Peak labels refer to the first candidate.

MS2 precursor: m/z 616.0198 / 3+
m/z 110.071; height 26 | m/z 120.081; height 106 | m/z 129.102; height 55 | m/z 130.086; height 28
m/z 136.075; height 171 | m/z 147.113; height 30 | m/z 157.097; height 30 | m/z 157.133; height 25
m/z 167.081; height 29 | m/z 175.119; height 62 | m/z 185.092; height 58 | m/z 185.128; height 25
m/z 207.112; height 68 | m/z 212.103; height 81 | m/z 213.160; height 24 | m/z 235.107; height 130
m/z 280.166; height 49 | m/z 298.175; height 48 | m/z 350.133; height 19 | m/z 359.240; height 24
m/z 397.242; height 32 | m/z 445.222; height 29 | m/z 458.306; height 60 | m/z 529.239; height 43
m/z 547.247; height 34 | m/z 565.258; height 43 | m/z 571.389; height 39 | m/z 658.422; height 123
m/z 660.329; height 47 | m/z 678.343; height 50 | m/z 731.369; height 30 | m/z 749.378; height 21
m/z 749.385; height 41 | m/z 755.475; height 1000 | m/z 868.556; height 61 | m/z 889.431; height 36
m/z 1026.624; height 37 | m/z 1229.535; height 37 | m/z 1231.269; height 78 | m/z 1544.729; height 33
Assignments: none
Candidates: none found

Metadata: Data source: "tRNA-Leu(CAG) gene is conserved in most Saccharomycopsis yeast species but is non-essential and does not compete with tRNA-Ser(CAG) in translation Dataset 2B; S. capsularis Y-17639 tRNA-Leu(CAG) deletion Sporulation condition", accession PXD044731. In terms of species, the sample is from Saccharomycopsis capsularis. Conditions of this sample: strain: NRRL Y-17639; genotype: tRNA-Leu(CAG) deletion; material: cells; treatment: sporulation condition; medium: YM agar; time: 24 days at 25 °C. The sample was digested using trypsin. The instrument used was Q Exactive. Where isotope peaks gave a fragment's charge, it was converted to its singly charged m/z.